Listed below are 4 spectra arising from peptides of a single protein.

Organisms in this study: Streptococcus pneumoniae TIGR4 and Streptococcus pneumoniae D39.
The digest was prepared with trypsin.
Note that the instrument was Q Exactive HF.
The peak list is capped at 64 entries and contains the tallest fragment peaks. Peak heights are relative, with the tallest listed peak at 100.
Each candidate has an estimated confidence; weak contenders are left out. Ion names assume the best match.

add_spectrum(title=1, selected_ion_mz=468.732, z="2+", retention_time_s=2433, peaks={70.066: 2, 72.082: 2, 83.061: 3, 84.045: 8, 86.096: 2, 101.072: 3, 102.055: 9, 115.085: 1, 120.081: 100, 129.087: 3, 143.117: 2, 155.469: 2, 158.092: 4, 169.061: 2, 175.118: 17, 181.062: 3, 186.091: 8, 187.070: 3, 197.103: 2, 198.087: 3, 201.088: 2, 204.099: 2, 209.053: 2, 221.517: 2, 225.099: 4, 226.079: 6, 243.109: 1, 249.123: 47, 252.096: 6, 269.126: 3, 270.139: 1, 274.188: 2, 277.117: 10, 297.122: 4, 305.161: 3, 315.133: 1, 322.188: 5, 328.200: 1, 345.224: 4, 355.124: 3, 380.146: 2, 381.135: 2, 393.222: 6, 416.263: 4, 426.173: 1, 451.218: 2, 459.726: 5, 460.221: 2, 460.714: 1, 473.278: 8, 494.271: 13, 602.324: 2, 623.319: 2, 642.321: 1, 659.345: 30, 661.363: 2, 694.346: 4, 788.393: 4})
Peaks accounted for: y(1) = 175.118, y(2) = 322.188, y(3) = 393.222, y(4) = 494.271, y(5) = 623.319, y(6) = 694.346, b(2) = 243.109, y(1)-NH3 = 158.092, y(2)-NH3 = 305.161, b(2)-H2O = 225.099, b(2)-NH3 = 226.079, b(3)-NH3 = 297.122, a(1) = 101.072, prec-H2O 2+ = 459.726, prec-NH3 2+ = 460.221, int(AE) = 201.088, imm(E-H2O) = 84.045, imm(E) = 102.055, imm(F) = 120.081
Peptide: QNAETAFR (confidence 99%)
Probably co-isolated: FEGEGAAVR (2+), giving y(2) = 274.188, b(2) = 277.117, y(3) = 345.224, y(4) = 416.263, y(6) = 602.324, y(7) = 659.345, y(8) = 788.393

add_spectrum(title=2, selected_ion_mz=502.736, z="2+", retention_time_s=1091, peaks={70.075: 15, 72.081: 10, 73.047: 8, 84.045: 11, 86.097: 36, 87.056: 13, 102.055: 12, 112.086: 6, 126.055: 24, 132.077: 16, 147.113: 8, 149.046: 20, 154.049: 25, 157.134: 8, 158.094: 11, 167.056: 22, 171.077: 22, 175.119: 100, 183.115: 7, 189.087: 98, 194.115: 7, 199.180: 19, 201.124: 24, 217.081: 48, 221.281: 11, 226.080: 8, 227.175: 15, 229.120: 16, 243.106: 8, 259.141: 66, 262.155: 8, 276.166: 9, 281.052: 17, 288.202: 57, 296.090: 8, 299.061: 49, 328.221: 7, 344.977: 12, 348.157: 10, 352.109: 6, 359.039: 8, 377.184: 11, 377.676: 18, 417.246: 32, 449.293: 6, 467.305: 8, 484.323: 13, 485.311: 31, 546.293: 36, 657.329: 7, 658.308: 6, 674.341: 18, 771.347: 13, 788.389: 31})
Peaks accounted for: y(1) = 175.119, y(2) = 288.202, y(3) = 417.246, y(4) = 546.293, y(5) = 674.341, y(6) = 788.389, b(2) = 217.081, y(1)-NH3 = 158.094, y(5)-NH3 = 657.329, a(2) = 189.087, int(NQ) = 243.106, imm(E-H2O) = 84.045, imm(L/I) = 86.097, imm(N) = 87.056, imm(E) = 102.055, imm(R-NH3) = 112.086
Peptide: SENQEELR (confidence 99%)

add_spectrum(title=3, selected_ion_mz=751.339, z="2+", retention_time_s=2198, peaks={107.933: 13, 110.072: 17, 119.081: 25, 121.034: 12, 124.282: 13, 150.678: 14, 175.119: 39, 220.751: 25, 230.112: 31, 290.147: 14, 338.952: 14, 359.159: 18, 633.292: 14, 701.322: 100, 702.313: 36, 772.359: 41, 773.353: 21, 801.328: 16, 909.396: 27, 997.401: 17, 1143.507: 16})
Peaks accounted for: y(1) = 175.119, y(2) = 290.147, y(6) = 701.322, y(7) = 772.359, y(10) = 1143.507, b(2) = 230.112, b(3) = 359.159, imm(H) = 110.072
Peptide: TQEFSHAPGQEDR (confidence 99%)

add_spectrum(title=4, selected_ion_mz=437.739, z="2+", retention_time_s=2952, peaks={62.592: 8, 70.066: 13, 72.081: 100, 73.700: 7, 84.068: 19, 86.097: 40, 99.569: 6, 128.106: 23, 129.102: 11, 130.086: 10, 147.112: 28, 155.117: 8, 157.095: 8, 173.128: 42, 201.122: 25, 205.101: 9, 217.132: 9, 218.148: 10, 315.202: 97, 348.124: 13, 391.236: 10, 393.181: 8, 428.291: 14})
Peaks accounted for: y(1) = 147.112, y(2) = 218.148, y(3) = 315.202, b(2) = 201.122, y(1)-H2O = 129.102, y(1)-NH3 = 130.086, a(2) = 173.128, int(TMD) = 348.124, imm(P) = 70.066, imm(V) = 72.081, imm(L/I) = 86.097
Peptide: VTMDIPAK (confidence 99%)

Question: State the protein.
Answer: D-alanine--D-alanine ligase (ddl, Q04J98, Streptococcus pneumoniae).

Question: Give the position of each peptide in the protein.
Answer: TQEFSHAPGQEDR (51-63), SENQEELR (184-191), VTMDIPAK (251-258), QNAETAFR (269-276).

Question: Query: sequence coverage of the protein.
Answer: 11% of the sequence (37 out of 347 residues).